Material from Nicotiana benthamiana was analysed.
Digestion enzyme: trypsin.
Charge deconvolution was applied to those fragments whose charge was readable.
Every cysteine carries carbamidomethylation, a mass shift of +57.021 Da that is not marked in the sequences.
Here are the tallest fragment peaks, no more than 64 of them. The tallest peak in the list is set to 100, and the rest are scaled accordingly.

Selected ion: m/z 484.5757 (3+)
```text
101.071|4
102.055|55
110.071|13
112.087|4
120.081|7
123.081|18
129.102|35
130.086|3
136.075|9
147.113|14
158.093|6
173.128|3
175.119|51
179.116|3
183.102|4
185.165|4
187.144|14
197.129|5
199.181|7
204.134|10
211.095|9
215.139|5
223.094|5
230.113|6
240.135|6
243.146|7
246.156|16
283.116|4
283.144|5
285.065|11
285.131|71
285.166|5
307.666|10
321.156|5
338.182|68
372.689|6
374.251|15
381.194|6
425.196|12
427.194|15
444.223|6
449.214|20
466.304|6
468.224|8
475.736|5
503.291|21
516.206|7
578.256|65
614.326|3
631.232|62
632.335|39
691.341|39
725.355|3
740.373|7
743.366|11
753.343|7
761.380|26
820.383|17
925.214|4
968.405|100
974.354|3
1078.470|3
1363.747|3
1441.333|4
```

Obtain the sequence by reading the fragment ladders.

The neutral mass of the precursor (m/z 484.5757, 3+) is 1450.705 Da.

y fragments, read from the C-terminus, starting with one water and one proton (19.018):
y1 175.119: +156.101 = R
y2 246.156: +71.037 = A
y3 374.251: +128.095 = K
y4 503.291: +129.040 = E
y5 632.335: +129.044 = E
y6 761.380: +129.045 = E
What is left from the last y ion to MH+: 690.33 = an unresolved gap

Starting from a proton (1.007), the b series reads from the N-terminus:
b 449.214: +448.207 = an unresolved gap
b 578.256: +129.042 = E
b 691.341: +113.085 = L/I
b 820.383: +129.042 = E
b 1078.470: +258.087 = a mass that would fit E + E
Between the last b ion and the whole peptide (MH+ - H2O): 355.23 = an unresolved gap

Result: <448.207>ELEEEKAR, incomplete where a mass is shown. L stands for leucine or isoleucine, which have the same mass.

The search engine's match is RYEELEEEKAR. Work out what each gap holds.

448.207 = RYE (calculated 448.207)
Peptide mass: 1450.705 Da (calculated).

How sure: 99%
Peak assignments: [(175.119, "y1+"), (246.156, "y2+"), (374.251, "y3+"), (503.291, "y4+"), (632.335, "y5+"), (761.380, "y6+"), (381.194, "y6++"), (449.214, "b3+"), (578.256, "b4+"), (691.341, "b5+"), (820.383, "b6+"), (1078.470, "b8+"), (158.093, "y1-NH3+"), (179.116, "y3-NH3++"), (243.146, "y4-H2O++"), (614.326, "y5-H2O+"), (307.666, "y5-H2O++"), (743.366, "y6-H2O+"), (102.055, "Imm-E"), (112.087, "Imm-R-NH3"), (136.075, "Imm-Y")]